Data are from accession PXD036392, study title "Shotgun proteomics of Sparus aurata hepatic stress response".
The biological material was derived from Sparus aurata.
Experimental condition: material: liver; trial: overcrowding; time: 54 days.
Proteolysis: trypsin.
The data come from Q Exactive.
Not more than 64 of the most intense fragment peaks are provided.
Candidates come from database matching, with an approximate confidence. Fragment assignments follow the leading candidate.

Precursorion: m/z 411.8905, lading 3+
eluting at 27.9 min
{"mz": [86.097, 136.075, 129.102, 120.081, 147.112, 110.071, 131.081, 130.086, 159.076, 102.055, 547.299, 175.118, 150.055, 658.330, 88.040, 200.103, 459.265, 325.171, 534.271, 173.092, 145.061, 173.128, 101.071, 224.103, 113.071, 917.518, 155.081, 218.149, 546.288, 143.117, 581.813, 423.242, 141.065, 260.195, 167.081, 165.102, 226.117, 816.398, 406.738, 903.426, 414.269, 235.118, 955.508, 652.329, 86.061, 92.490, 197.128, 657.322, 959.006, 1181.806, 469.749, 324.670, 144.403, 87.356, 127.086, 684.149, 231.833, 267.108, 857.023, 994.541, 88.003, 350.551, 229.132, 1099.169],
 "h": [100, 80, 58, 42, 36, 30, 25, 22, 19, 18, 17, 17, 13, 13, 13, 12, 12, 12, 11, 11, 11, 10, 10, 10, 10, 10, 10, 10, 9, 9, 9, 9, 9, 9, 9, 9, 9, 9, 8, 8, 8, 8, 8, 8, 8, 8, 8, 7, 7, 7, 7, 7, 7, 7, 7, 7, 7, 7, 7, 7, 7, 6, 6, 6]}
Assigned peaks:
* 147.112 = y1
* 260.195 = y2
* 917.518 = y7
* 459.265 = y7^2
* 581.813 = y10^2
* 159.076 = b2
* 129.102 = y1-18
* 130.086 = y1-17
* 141.065 = b2-18
* 131.081 = a2
* 658.330 = int. PFRQE
* 86.097 = imm L/I
* 101.071 = imm Q
* 102.055 = imm E
* 120.081 = imm F
Matches:
- ASGTPFRQELK - 99%
PTMs: none | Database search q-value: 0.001 | Source protein: Complement C3-like (LOC115576905, A0A671YCL8) | Residues: 640-650 | Neutral mass: 1232.650 Da | Order taken from the database: G3-T4, P5-E9